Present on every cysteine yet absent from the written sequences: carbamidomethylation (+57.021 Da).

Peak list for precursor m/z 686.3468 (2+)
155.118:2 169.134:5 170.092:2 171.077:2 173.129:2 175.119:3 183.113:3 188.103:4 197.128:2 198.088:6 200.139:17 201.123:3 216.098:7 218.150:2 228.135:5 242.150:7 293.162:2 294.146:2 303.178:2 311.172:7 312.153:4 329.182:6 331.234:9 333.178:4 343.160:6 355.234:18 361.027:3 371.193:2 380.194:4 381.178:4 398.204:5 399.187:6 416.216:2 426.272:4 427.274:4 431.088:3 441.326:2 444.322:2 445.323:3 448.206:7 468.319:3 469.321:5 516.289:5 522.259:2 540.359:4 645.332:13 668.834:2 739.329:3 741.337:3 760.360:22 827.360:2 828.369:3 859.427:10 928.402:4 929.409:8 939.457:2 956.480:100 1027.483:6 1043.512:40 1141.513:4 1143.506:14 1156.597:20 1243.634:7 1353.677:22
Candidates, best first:
#1 QSLSPVDENVQR (99%)
PTMs: none | Chemical formula: C56H94N18O22 | Precursor error: +0.0 ppm | Explained intensity: 65% | Protein match: DNA replication licensing factor MCM7 (LOC113492876, A0A7E5VDN0) | Position in protein: 642-653 | Neutral mass: 1370.679 Da | Stretches of unproven order: N9-V10
Fragment assignments: PV-CO internal = 169.134 | SL-CO internal = 173.129 | y1 = 175.119 | SL-H2O internal = 183.113 | a2 = 188.103 | PV internal = 197.128 | b2-H2O = 198.088 | VQ-CO internal = 200.139 | SL internal = 201.123 | b2 = 216.098 | VQ internal = 228.135 | y2 = 303.178 | b3-H2O = 311.172 | b3-NH3 = 312.153 | b3 = 329.182 | ENV internal = 343.160 | b4-H2O = 398.204 | b4-NH3 = 399.187 | b4 = 416.216 | y4 = 516.289 | y9²⁺ = 522.259 | y5 = 645.332 | y6 = 760.360 | y7 = 859.427 | y8-NH3 = 939.457 | y8 = 956.480 | y9 = 1043.512 | y10 = 1156.597 | y11 = 1243.634

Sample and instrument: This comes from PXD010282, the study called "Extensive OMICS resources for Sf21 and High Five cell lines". The study's record names Spodoptera frugiperda and Trichoplusia ni. Sample details: strain: High Five; material: cells; extract: tryptic peptides, high pH reversed-phase prefractionated; method: MaxQuant Andromeda peak list, HCD FTMS. Digested with trypsin. Fragment m/z values are singly charged equivalents where a charge could be assigned, and as recorded otherwise.